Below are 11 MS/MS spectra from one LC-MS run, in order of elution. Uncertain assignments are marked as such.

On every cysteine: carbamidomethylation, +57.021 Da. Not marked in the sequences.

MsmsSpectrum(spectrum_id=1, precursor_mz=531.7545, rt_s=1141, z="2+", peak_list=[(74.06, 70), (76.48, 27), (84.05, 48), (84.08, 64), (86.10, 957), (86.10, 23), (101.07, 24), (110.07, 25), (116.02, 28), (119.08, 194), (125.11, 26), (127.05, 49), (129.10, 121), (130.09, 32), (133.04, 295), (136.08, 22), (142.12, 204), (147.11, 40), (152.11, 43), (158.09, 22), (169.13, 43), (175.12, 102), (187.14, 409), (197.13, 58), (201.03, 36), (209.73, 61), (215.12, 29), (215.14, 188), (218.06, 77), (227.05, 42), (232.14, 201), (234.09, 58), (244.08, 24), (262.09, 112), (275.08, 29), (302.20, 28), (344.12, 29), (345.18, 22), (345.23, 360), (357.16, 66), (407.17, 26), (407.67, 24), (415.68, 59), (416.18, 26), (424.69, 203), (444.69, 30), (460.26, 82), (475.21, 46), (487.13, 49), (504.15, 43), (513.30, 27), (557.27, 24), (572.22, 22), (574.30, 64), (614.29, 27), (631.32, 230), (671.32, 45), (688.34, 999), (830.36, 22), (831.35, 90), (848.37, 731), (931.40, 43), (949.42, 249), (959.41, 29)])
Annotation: y1 (175.12) | y2 (232.14) | y3 (345.23) | y4 (460.26) | y5 (574.30) | y6 (631.32) | y7 (688.34) | y8 (848.37) | y8²⁺ (424.69) | y9 (949.42) | y9²⁺ (475.21) | b2 (215.14) | y1-NH3 (158.09) | y2-NH3 (215.12) | y5-NH3 (557.27) | y6-NH3 (614.29) | y7-NH3 (671.32) | y8-H2O (830.36) | y8-NH3 (831.35) | y8-H2O²⁺ (415.68) | y8-NH3²⁺ (416.18) | y9-H2O (931.40) | b2-H2O (197.13) | b3-H2O (357.16) | a2 (187.14) | CG internal (218.06) | TC-CO internal (234.09) | TC-H2O internal (244.08) | TC internal (262.09) | CGG internal (275.08) | GGNS[+27.9949] internal (344.12) | imm(T) (74.06) | imm(L/I) (86.10) | imm(C(cam)) (133.04)
Putative peptide: ITCGGNS[+27.9949]IGR
Conf.: 90%
Share of listed intensity explained: 81%

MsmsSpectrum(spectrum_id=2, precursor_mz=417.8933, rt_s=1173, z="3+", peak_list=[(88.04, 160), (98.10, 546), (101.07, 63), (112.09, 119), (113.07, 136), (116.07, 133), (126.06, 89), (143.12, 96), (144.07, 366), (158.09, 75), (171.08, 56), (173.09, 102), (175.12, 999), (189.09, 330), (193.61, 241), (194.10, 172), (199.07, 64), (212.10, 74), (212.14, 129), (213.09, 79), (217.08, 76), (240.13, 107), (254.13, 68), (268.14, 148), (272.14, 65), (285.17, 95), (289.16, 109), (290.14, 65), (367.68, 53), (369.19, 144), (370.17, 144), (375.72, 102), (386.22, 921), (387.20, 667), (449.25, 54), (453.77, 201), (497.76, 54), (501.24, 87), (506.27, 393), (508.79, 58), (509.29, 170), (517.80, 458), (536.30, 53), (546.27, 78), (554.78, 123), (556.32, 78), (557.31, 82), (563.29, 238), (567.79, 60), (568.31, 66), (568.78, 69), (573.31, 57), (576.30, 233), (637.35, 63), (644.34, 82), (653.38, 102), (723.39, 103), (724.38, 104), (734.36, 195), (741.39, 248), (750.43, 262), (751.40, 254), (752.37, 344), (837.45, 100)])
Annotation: -
Putative peptide: none found

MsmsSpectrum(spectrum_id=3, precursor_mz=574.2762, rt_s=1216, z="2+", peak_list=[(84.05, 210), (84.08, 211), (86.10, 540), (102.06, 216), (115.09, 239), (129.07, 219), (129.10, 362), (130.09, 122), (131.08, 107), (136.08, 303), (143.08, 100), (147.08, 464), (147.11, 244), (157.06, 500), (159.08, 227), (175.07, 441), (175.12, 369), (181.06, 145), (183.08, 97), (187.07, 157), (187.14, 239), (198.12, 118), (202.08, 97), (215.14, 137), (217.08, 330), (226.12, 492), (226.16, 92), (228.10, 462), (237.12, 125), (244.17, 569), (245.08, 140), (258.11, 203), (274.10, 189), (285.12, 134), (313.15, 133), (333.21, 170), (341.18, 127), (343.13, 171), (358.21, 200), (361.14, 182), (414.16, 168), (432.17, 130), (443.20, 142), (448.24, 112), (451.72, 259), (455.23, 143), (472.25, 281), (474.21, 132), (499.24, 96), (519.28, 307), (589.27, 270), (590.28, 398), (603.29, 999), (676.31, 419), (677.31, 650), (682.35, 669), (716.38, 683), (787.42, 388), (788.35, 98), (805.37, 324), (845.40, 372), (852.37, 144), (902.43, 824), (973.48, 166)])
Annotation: y1 (147.11) | y2 (244.17) | y3 (358.21) | y4 (472.25) | y5 (603.29) | y6 (716.38) | y7 (787.42) | y9 (973.48) | b2 (175.07) | b4 (361.14) | b5 (432.17) | b7 (676.31) | y1-H2O (129.10) | y1-NH3 (130.09) | y2-H2O (226.16) | y3-NH3 (341.18) | y4-NH3 (455.23) | b2-H2O (157.06) | b3-H2O (228.10) | b4-H2O (343.13) | b5-H2O (414.16) | a2 (147.08) | SA-CO internal (131.08) | SA internal (159.08) | AD internal (187.07) | ADA internal (258.11) | SAD internal (274.10) | imm(K-NH3) (84.08) | imm(L/I) (86.10)
Putative peptide: SSADAIMNNPK
Conf.: 99%
Share of listed intensity explained: 50%

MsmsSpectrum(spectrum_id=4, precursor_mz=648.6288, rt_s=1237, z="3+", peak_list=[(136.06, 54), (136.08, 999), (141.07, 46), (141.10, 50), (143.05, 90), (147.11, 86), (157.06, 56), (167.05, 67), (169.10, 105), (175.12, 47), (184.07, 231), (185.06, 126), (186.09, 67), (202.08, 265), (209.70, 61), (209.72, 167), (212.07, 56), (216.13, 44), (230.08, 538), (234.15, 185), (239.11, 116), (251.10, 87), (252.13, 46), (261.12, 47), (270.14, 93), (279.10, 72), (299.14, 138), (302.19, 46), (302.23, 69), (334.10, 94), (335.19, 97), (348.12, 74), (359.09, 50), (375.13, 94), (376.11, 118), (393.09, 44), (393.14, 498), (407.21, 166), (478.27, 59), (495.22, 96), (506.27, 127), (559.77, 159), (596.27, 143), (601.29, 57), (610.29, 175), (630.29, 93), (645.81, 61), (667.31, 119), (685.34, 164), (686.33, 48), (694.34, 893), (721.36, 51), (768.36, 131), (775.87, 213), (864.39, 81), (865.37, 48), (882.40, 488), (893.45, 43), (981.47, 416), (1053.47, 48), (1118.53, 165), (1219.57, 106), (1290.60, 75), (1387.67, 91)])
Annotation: y1 (147.11) | y2 (234.15) | y3 (335.19) | y4 (495.22) | y5 (596.27) | y6 (667.31) | y7 (768.36) | y8 (882.40) | y9 (981.47) | y10 (1118.53) | y10²⁺ (559.77) | y11 (1219.57) | y11²⁺ (610.29) | y12 (1290.60) | y12²⁺ (645.81) | y13 (1387.67) | y13²⁺ (694.34) | y14²⁺ (775.87) | b2 (230.08) | b3 (393.14) | y2-H2O (216.13) | y4-H2O²⁺ (239.11) | y8-H2O (864.39) | y8-NH3 (865.37) | y11-H2O²⁺ (601.29) | y13-H2O²⁺ (685.34) | b2-H2O (212.07) | b3-H2O (375.13) | b3-NH3 (376.11) | a2 (202.08) | PA-CO internal (141.10) | PA internal (169.10) | DY-CO internal (251.10) | PAT-H2O internal (252.13) | YP internal (261.12) | PAT internal (270.14) | DY internal (279.10) | PATH internal (407.21) | PATHV internal (506.27) | imm(Y) (136.08)
Putative peptide: NDYYPATHVNTATCTSK via the M+1 peak
Conf.: 99%
Share of listed intensity explained: 80%

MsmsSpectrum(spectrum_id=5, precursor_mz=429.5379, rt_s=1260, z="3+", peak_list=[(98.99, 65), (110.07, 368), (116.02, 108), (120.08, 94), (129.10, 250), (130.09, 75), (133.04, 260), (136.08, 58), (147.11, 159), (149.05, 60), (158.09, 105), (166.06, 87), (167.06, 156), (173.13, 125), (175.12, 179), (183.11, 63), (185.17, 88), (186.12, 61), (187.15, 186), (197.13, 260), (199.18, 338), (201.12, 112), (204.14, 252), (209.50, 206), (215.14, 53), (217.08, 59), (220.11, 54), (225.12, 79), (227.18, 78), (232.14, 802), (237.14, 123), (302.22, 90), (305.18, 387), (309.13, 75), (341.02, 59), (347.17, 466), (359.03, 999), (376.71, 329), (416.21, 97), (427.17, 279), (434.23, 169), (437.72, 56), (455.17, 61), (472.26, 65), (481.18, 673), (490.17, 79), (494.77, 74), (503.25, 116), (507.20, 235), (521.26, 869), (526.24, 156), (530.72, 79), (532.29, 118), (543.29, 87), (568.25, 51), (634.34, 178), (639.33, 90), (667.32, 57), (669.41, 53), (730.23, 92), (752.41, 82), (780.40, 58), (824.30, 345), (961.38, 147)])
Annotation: y1 (175.12) | y2 (232.14) | y3 (347.17) | y4 (507.20) | y7 (824.30) | y8²⁺ (481.18) | y9²⁺ (530.72) | b2 (227.18) | b7 (780.40) | y1-NH3 (158.09) | y4-NH3 (490.17) | b5-NH3 (543.29) | a2 (199.18) | a7 (752.41) | HN[-17.0265]GY internal (455.17) | imm(H) (110.07) | imm(C(cam)) (133.04) | imm(Y) (136.08)
Putative peptide: LIVHN[-17.0265]GYCDGR
Conf.: 75%

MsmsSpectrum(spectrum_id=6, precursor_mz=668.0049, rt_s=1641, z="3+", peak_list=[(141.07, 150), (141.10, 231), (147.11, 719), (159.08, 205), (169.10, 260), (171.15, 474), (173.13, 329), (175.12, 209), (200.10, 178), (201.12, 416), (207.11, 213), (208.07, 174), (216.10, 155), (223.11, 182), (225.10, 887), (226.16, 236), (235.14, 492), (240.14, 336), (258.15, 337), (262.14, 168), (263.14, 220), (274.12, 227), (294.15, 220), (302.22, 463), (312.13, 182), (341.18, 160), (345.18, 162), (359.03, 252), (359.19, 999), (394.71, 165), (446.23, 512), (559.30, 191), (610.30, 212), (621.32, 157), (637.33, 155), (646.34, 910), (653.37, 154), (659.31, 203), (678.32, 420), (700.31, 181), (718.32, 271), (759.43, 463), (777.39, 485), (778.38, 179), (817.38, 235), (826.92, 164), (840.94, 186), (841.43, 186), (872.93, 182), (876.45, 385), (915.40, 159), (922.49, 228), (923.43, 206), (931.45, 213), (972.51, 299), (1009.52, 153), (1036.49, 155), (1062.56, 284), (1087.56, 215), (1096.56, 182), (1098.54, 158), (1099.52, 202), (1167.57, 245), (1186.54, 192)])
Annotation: y1 (147.11) | y2 (262.14) | y3 (359.19) | y4 (446.23) | y5 (559.30) | y6 (646.34) | y7 (759.43) | y8 (922.49) | y9 (1009.52) | y10 (1096.56) | b2 (216.10) | b14²⁺ (778.38) | y3-H2O (341.18) | b3-H2O (312.13) | b6-NH3 (718.32) | b7-NH3 (817.38) | VAS-H2O internal (240.14) | VAS internal (258.15) | VASS internal (345.18)
Putative peptide: QSNNKYVASSYLSLSPDK via the M+1 peak
Conf.: 98%
Share of listed intensity explained: 36%
Protein: Ig-like domain-containing protein (A0A452R4U8)

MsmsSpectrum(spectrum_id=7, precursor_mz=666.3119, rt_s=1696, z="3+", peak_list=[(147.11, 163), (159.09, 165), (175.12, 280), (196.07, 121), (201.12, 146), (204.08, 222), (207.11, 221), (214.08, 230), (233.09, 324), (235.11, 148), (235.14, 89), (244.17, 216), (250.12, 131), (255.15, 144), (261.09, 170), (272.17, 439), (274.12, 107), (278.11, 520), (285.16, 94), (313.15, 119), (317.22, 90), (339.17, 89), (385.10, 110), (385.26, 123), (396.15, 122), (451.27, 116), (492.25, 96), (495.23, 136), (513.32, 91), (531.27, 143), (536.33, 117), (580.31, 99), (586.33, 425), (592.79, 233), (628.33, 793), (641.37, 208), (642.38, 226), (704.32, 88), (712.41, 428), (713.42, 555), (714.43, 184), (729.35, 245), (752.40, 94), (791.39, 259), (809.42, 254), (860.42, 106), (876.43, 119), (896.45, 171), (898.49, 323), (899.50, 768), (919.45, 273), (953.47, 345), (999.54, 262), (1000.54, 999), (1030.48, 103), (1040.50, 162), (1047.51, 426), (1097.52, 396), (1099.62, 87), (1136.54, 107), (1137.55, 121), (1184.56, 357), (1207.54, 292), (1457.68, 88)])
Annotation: -
Putative peptide: no peptide assigned

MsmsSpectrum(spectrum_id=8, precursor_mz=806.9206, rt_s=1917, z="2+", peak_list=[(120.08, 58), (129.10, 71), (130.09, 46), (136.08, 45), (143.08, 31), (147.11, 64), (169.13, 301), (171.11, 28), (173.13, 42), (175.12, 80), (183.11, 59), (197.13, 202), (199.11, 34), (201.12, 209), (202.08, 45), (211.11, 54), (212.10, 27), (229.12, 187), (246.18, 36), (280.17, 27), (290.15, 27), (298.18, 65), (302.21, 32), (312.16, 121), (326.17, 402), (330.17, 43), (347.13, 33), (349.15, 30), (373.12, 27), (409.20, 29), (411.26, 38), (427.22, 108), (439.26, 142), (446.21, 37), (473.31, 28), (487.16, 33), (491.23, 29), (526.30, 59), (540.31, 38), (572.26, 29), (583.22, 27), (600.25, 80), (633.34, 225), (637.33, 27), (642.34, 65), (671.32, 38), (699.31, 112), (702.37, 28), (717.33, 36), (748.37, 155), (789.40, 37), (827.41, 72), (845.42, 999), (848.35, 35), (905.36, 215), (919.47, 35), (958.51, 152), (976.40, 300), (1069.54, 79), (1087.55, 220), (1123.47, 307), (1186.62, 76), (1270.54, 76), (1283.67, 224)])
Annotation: y1 (147.11) | y2 (246.18) | y4 (473.31) | y5 (633.34) | y6 (748.37) | y7 (845.42) | y8 (958.51) | y9 (1087.55) | y10 (1186.62) | y11 (1283.67) | y11²⁺ (642.34) | b2 (229.12) | b3 (330.17) | b4 (427.22) | y1-H2O (129.10) | y1-NH3 (130.09) | y9-H2O (1069.54) | b2-H2O (211.11) | b3-H2O (312.16) | a2 (201.12) | PV-CO internal (169.13) | TP-CO internal (171.11) | PV internal (197.13) | TP internal (199.11) | VTP-H2O internal (280.17) | VTP internal (298.18) | PVE internal (326.17) | PN[+0.9840]C internal (373.12) | PVEL internal (439.26) | PN[+0.9840]CN internal (487.16) | PN[+0.9840]CNL internal (600.25) | PN[+0.9840]CNLV internal (699.31)
Putative peptide: EVTPVELPN[+0.9840]CNLVK
Conf.: 99%
Share of listed intensity explained: 70%
Protein: Paraoxonase (PON1, A0A452QQ23)

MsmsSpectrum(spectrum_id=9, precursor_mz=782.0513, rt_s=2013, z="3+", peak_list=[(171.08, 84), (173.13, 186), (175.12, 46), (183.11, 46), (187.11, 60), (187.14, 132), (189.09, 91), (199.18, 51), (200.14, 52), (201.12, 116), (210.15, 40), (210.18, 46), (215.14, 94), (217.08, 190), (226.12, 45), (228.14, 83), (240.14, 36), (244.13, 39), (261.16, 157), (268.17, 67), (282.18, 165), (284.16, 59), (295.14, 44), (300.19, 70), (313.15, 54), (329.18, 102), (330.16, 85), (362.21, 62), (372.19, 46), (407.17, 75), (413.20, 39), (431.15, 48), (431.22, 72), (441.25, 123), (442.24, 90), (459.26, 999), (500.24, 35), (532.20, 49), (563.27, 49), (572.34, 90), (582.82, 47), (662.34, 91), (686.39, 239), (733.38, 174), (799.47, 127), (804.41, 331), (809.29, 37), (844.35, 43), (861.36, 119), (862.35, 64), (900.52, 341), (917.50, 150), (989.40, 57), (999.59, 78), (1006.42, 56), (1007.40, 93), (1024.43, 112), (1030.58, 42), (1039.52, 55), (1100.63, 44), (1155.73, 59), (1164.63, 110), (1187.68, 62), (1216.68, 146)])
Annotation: y2 (261.16) | y3 (362.21) | y4 (459.26) | y5 (572.34) | y6 (686.39) | y7 (799.47) | y8 (900.52) | y9 (999.59) | y10 (1100.63) | y11 (1187.68) | b2 (217.08) | b3 (330.16) | b4 (431.22) | b8 (861.36) | b9 (1024.43) | y2-NH3 (244.13) | y4-H2O (441.25) | y4-NH3 (442.24) | b4-H2O (413.20) | b5-H2O (500.24) | b9-H2O (1006.42) | b9-NH3 (1007.40) | a2 (189.09) | TV-CO internal (173.13) | TV-H2O internal (183.11) | LT-CO internal (187.14) | IN-CO internal (200.14) | TV internal (201.12) | LT internal (215.14) | IN internal (228.14) | PTN-H2O internal (295.14) | PTN internal (313.15) | TIN internal (329.18) | SNND internal (431.15)
Putative peptide: TDLTSNNDYMSTVTINIPTNK via the M+2 peak
Conf.: 99%
Share of listed intensity explained: 64%

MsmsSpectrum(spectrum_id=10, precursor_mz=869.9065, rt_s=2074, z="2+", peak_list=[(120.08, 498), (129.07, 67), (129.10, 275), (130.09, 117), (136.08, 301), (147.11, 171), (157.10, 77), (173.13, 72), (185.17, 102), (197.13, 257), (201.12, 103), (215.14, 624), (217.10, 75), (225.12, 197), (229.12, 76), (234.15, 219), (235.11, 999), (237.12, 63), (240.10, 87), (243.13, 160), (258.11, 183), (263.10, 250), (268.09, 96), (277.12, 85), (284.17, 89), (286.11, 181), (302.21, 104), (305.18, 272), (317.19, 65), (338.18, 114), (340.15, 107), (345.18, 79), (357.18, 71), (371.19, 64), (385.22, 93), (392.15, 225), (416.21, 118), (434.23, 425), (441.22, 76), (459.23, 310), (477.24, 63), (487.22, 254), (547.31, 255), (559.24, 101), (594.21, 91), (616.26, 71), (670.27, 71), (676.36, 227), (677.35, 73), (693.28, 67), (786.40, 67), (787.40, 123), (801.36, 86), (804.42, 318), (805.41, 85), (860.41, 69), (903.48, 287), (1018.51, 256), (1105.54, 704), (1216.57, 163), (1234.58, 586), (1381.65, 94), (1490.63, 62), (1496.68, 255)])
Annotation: y1 (147.11) | y2 (234.15) | y3 (305.18) | y4 (434.23) | y5 (547.31) | y6 (676.36) | y7 (804.42) | y8 (903.48) | y9 (1018.51) | y10 (1105.54) | y11 (1234.58) | y12 (1381.65) | y13 (1496.68) | b2 (243.13) | y1-H2O (129.10) | y1-NH3 (130.09) | y4-H2O (416.21) | y7-H2O (786.40) | y11-H2O (1216.57) | b2-H2O (225.12) | b3-H2O (340.15) | b4-H2O (487.22) | b5-H2O (616.26) | a2 (215.14) | LN[+0.9840]-CO internal (201.12) | LN[+0.9840] internal (229.12) | N[+0.9840]F-CO internal (235.11) | QE-H2O internal (240.10) | QE internal (258.11) | N[+0.9840]F internal (263.10) | FE internal (277.12) | VQE internal (357.18) | QEI internal (371.19) | N[+0.9840]FE internal (392.15) | imm(F) (120.08)
Putative peptide: ELN[+0.9840]FESDVQEIEASK
Conf.: 98%
Share of listed intensity explained: 74%

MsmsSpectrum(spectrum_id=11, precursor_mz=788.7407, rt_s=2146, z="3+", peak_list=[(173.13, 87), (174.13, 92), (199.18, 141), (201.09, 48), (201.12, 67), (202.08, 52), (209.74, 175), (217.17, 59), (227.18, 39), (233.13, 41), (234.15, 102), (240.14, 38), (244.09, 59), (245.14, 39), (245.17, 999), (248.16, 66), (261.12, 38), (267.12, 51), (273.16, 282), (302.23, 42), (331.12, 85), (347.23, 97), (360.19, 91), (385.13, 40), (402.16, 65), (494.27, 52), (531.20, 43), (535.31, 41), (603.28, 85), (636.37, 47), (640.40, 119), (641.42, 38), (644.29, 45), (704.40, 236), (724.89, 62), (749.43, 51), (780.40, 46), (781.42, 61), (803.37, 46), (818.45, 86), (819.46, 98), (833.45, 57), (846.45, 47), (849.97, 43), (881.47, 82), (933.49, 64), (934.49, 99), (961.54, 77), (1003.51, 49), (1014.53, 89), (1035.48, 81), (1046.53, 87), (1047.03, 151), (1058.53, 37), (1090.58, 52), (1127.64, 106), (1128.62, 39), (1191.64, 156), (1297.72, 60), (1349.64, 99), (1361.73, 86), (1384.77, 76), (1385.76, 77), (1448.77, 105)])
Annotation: y2 (234.15) | y3 (347.23) | y4 (494.27) | y6 (704.40) | y7 (833.45) | y8 (961.54) | y9 (1090.58) | y10 (1191.64) | y12 (1361.73) | y13 (1448.77) | y13²⁺ (724.89) | y14²⁺ (781.42) | y16²⁺ (881.47) | y19²⁺ (1046.53) | b2 (273.16) | b3 (360.19) | b5 (603.28) | b7 (803.37) | y10-CH4SO (1127.64) | y13-CH4SO (1384.77) | y14-CH4SO²⁺ (749.43) | y19-CH4SO²⁺ (1014.53) | a2 (245.17) | LS-CO internal (173.13) | EA internal (201.09) | LS internal (201.12) | SN internal (202.08) | NE internal (244.09) | SNE internal (331.12) | SNEA internal (402.16) | y19²⁺ iso1 (1047.03) | y13-CH4SO iso1 (1385.76)
Putative peptide: [+26.0157]-VFSNEAELSGITEKEPLM[+15.9949]LSK
Conf.: 80%

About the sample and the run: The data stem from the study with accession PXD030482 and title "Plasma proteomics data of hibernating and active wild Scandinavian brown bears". In terms of species, the sample is from Ursus arctos arctos. Plasma proteomics of wild subadult Scandinavian brown bears sampled during hibernation (winter) and in the active state (summer). Paired winter and summer samples from the same bears allow identification of proteins linked to hibernation physiology. Sample details: material: blood plasma (EDTA); extract: 50K MWCO filter permeate. Digestion of the proteins employed trypsin. The instrument was Q Exactive HF, and the fragmentation method was HCD.